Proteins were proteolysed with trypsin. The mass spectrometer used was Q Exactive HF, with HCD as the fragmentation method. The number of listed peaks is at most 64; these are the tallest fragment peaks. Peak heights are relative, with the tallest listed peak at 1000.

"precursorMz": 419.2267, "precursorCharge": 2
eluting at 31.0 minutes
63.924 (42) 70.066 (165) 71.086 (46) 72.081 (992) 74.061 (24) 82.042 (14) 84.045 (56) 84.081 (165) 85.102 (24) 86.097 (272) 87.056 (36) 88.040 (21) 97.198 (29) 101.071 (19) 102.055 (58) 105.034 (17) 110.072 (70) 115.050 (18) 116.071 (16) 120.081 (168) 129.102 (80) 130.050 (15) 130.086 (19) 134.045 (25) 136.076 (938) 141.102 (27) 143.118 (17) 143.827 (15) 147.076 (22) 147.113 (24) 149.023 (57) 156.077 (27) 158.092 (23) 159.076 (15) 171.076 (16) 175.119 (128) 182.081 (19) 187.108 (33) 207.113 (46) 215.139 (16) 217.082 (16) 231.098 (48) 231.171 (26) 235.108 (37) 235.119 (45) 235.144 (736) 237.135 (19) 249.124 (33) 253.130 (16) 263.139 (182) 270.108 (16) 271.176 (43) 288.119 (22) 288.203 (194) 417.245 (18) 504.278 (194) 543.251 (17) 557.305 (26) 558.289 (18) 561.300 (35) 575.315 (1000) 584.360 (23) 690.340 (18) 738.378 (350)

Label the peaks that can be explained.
{"175.119": "y1", "288.203": "y2", "417.245": "y3", "504.278": "y4", "575.315": "y5", "738.378": "y6", "263.139": "b2", "158.092": "y1-NH3", "271.176": "y2-NH3", "557.305": "y5-H2O", "558.289": "y5-NH3", "235.144": "a2", "159.076": "int(AS)", "207.113": "int(YA-CO)", "217.082": "int(SE)", "235.108": "int(YA)", "270.108": "int(ASE-H2O)", "288.119": "int(ASE)", "72.081": "imm. V", "84.045": "imm. E-H2O", "86.097": "imm. L/I", "102.055": "imm. E", "136.076": "imm. Y"}

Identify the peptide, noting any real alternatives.
VYASELR (99%)

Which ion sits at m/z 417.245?
It is y3 at m/z 417.245: the last 3 residues (ELR), charge 1+.